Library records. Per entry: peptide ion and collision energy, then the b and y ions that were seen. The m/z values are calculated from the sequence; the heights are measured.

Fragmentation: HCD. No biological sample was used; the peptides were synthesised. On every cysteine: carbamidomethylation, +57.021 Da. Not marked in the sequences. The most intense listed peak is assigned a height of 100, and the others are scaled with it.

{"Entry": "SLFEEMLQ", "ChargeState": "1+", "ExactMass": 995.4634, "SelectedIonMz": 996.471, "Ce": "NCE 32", "peak_mz": [147.076,201.123,260.160,348.192,477.234,606.277,737.317], "relInt": [84.0,70.0,67.0,82.0,53.0,100.0,28.0], "ann": ["y1","b2","y2","b3","b4","b5","b6"]}

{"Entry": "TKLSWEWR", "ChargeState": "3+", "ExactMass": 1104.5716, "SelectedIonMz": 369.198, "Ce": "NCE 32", "peak_mz": [175.119,230.150,343.234,361.198,430.266,490.241,676.320,763.352,876.436], "relInt": [54.0,13.0,7.0,100.0,7.0,45.0,5.0,9.0,3.0], "ann": ["y1","b2","b3","y2","b4","y3","y4","y5","y6"]}

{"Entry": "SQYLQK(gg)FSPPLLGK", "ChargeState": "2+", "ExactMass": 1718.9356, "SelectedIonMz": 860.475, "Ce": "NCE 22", "peak_mz": [204.134,216.098,317.218,379.161,492.245,614.856,620.304,624.408,671.398,711.440,752.930,758.912,787.422,858.508,862.442,1009.510,1096.542,1100.646,1228.705,1341.789,1403.732,1516.816], "relInt": [35.0,19.0,25.0,33.0,18.0,10.0,16.0,100.0,24.0,47.0,45.0,15.0,10.0,38.0,31.0,26.0,63.0,32.0,28.0,18.0,13.0,29.0], "ann": ["y2","b2","y3","b3","b4","y10^2+","b5","y6","y11^2+","y7","y12^2+","b12^2+","b13^2+","y8","b6","b7","b8","y9","y10","y11","b11","b12"]}

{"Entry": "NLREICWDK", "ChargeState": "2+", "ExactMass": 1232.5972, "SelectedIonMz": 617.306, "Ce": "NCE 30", "peak_mz": [147.113,228.134,262.140,384.235,393.700,448.219,503.742,513.278,544.253,560.284,608.250,626.362,721.334,786.393,850.376,972.472,1006.477,1087.499], "relInt": [62.0,7.0,52.0,8.0,4.0,26.0,4.0,14.0,4.0,7.0,20.0,43.0,7.0,62.0,10.0,37.0,7.0,100.0], "ann": ["y1","b2","y2","b3","b6^2+","y3","y7^2+","b4","b8^2+","y8^2+","y4","b5","y5","b6","y6","b7","y7","b8"]}

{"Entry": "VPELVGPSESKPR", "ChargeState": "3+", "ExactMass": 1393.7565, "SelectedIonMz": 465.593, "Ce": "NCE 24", "peak_mz": [197.128,244.153,272.172,326.171,400.717,429.227,439.255,478.762,487.299,535.304,599.825,648.351,857.448], "relInt": [25.0,16.7,8.3,16.7,16.7,91.7,16.7,66.7,16.7,66.7,91.7,100.0,8.3], "ann": ["b2","y4^2+","y2","b3","y7^2+","y8^2+","b4","y9^2+","y4","y10^2+","y11^2+","y12^2+","y8"]}

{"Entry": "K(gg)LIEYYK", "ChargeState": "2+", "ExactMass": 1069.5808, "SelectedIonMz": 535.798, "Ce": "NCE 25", "peak_mz": [147.113,310.176,356.229,469.313,473.239,598.356,602.282,715.366,761.419,828.450,924.483], "relInt": [32.0,26.0,31.0,31.0,29.0,14.0,42.0,100.0,21.0,23.0,25.0], "ann": ["y1","y2","b2","b3","y3","b4","y4","y5","b5","y6","b6"]}

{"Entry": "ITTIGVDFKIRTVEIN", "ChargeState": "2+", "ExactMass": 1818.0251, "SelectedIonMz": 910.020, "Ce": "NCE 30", "peak_mz": [133.061,215.139,246.145,316.187,486.292,560.330,695.888,700.388,722.930,731.405,752.430,787.451,802.954,843.993,844.489,853.478,972.584,1088.635,1119.652,1234.679,1333.747,1390.769,1503.853,1604.901], "relInt": [22.6,35.5,9.7,19.4,6.5,9.7,35.5,9.7,16.1,29.0,25.8,77.4,67.7,51.6,61.3,48.4,22.6,9.7,48.4,70.9,29.0,100.0,9.7,9.7], "ann": ["y1","b2","y2","b3","b5","y9^2+","y12^2+","b7","b13^2+","y6","y13^2+","b14^2+","y14^2+","b15^2+","y7","y15^2+","y8","b10","y9","y10","y11","y12","y13","y14"]}

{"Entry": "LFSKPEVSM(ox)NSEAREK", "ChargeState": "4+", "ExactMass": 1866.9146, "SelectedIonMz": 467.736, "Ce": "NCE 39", "peak_mz": [147.113,252.150,261.160,276.155,316.672,360.188,417.209,432.257,464.886,490.727,503.294,534.243,583.777,632.336,648.298,696.825,719.368,760.872,804.388,833.411,980.447,1067.479,1166.547,1295.590], "relInt": [21.0,3.0,11.0,7.0,3.0,10.0,6.0,16.0,6.0,5.0,100.0,16.0,15.0,68.0,9.0,53.0,63.0,3.0,3.0,64.0,9.0,26.0,12.0,6.0], "ann": ["y1","y4^2+","b2","y2","y5^2+","y6^2+","y7^2+","y3","y12^3+","y8^2+","y4","y9^2+","y10^2+","y5","y11^2+","y12^2+","y6","y13^2+","y14^2+","y7","y8","y9","y10","y11"]}

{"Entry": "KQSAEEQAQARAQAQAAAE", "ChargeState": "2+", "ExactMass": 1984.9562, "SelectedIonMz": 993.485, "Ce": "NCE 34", "peak_mz": [148.060,219.098,257.161,290.135,344.193,361.172,415.230,489.230,544.273,614.307,649.826,673.315,713.855,749.374,801.374,813.403,848.922,872.411,884.440,915.464,919.959,986.501,1000.469,1071.506,1114.560,1185.597,1227.608,1298.645,1313.656,1426.703,1442.698,1571.741], "relInt": [27.3,47.7,61.4,11.4,34.1,9.1,27.3,9.1,36.4,9.1,13.6,31.8,36.4,59.1,27.3,100.0,84.1,22.7,90.9,45.4,52.3,65.9,11.4,11.4,56.8,86.3,11.4,11.4,54.6,9.1,34.1,6.8], "ann": ["y1","y2","b2","y3","b3","y4","b4","y5","b5","b11^2+","b12^2+","b6","b13^2+","b14^2+","b7","b15^2+","b16^2+","b8","b17^2+","y9","b18^2+","y10","b9","b10","y11","y12","b11","b12","y13","b13","y14","y15"]}